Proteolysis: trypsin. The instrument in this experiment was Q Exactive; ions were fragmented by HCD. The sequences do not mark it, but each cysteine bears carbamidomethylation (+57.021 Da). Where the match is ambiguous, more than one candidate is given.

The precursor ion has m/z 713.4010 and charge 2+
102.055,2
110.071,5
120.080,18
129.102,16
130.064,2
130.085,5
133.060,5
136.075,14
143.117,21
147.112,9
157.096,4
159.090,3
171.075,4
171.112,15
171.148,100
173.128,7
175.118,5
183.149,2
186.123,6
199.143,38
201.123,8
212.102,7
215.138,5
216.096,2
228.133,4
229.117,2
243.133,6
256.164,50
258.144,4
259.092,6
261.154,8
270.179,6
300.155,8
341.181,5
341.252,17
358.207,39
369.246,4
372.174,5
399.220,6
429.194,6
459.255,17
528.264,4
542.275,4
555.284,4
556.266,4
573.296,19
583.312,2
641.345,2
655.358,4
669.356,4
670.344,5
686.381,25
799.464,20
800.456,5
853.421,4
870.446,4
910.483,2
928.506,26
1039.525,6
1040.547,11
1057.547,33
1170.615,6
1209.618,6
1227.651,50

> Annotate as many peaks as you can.
imm. E = 102.055 | y(1)-H2O = 129.102 | y(1)-NH3 = 130.085 | int. GL-CO = 143.117 | y(1) = 147.112 | int. VG = 157.096 | int. GL = 171.112 | a(2) = 171.148 | b(2) = 199.143 | int. PN = 212.102 | int. LE-CO = 215.138 | int. NT = 216.096 | int. LN = 228.133 | int. LE = 243.133 | b(3) = 256.164 | int. EE = 259.092 | y(2) = 261.154 | int. VGL = 270.179 | int. GLE = 300.155 | y(3)-NH3 = 341.181 | a(4) = 341.252 | y(3) = 358.207 | b(4) = 369.246 | int. LEE = 372.174 | int. VGLE = 399.220 | int. GLEE = 429.194 | y(4) = 459.255 | y(5)-H2O = 555.284 | y(5)-NH3 = 556.266 | y(5) = 573.296 | y(6)-NH3 = 669.356 | y(6) = 686.381 | y(7) = 799.464 | y(8) = 928.506 | y(9) = 1057.547 | y(11) = 1227.651

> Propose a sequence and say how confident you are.
VVGLEELLNTPNK
ID confidence: almost certain

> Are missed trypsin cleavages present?
No.

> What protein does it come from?
Uncharacterized protein (DDB_G0292146, Q54DL0, Dictyostelium discoideum), residues 48 to 60.

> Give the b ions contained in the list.
b2, b3 and b4.